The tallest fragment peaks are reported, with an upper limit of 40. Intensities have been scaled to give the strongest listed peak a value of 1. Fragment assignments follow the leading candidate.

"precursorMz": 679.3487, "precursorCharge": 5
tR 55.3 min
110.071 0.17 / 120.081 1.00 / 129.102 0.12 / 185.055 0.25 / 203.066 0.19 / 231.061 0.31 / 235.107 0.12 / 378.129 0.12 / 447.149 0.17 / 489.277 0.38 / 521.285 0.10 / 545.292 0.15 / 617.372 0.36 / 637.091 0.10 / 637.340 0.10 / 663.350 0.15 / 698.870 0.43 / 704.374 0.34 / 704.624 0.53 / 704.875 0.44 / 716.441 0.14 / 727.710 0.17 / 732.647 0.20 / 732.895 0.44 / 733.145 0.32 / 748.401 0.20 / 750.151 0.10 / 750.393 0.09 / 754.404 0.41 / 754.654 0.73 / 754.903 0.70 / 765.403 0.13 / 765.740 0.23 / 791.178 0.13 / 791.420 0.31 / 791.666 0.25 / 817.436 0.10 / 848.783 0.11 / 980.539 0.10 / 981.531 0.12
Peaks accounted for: {"489.277": "y5", "617.372": "y6", "716.441": "y7", "663.350": "y13++", "698.870": "y14++", "748.401": "y15++", "727.710": "y22+++", "765.403": "y23+++", "848.783": "y25+++", "231.061": "b2", "378.129": "b3", "447.149": "b4-H2O", "203.066": "a2", "110.071": "imm H", "120.081": "imm F", "765.740": "y23+++ iso1"}
Match: DDFSLGNVHLIGYSLGAHVAGYAGNFVKGTVGR picked at isotope +1 [85%] / other [15%]
Elemental formula: C153H231N43O45 | Explained intensity: 40% | Cleavages seen: 11 of 32 | Protein: Endothelial lipase (LIPG, Q9Y5X9) | Position in protein: 156-188 | Protein's organism: Homo sapiens | Stretches of unproven order: S4-V8, H9-L10, G12-H18, G21-F26, G29-R33

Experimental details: Sample source (organism): Homo sapiens. Proteolytic enzyme: trypsin. The experiment used HCD for fragmentation.